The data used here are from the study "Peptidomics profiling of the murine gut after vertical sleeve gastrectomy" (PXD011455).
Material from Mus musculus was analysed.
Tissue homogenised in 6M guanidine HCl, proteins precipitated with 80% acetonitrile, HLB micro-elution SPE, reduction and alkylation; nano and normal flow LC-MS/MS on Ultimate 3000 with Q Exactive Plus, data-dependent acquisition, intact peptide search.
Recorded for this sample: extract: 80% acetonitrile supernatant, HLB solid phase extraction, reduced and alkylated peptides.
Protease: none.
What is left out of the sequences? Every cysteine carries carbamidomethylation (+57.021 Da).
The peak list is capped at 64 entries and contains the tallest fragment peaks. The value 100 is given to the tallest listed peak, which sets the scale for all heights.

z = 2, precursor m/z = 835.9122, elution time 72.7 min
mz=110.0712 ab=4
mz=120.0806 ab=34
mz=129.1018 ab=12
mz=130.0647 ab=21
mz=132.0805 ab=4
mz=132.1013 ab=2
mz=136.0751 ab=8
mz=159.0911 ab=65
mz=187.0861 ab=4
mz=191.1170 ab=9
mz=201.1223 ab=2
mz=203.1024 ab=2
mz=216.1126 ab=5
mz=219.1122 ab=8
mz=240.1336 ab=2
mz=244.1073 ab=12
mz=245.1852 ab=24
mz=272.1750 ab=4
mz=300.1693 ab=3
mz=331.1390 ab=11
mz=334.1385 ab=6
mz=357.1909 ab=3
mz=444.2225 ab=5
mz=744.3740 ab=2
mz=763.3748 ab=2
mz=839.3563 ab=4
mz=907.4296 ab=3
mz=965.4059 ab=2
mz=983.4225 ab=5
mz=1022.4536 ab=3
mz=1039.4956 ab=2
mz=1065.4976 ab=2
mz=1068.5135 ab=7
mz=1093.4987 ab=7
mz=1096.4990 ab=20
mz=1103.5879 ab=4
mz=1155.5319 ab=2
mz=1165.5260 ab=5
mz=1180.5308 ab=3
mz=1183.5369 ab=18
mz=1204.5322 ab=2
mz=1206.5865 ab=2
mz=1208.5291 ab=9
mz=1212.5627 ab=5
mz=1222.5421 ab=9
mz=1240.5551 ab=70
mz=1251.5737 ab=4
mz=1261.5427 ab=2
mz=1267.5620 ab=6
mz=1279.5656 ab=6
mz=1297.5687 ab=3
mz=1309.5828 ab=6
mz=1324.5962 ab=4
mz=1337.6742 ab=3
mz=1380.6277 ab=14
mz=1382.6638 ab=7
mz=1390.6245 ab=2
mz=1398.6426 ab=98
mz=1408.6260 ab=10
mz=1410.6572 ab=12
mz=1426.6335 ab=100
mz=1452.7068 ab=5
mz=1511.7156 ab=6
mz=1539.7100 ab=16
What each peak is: immonium F (120.0806), y1 (132.1013), immonium W (159.0911), a2 (191.1170), int(SL) (201.1223), int(GW-CO) (216.1126), b2 (219.1122), int(GW) (244.1073), y2 (245.1852), int(WI-CO) (272.1750), int(WI) (300.1693), int(SGW) (331.1390), b3 (334.1385), int(GWI) (357.1909), int(LSGW) (444.2225), b7 (839.3563), b9-H2O (965.4059), b9 (983.4225), a10 (1068.5135), b10 (1096.4990), y10 (1103.5879), a11 (1155.5319), b11-H2O (1165.5260), b11 (1183.5369), a12 (1212.5627), b12-H2O (1222.5421), b12 (1240.5551), y12 (1337.6742), a13 (1398.6426), b13-H2O (1408.6260), b13 (1426.6335), y13 (1452.7068), a14 (1511.7156), b14 (1539.7100)
Candidates, best first:
1. FADSFDRGSLSGWIL (confidence 0.99)
Calculated monoisotopic mass: 1669.8100 Da
Bonds covered: 10 of 14
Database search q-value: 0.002
Species: Mus musculus
Order not fixed by the main ion series: F1-A2, S4-F5, D6-R7, G8-S9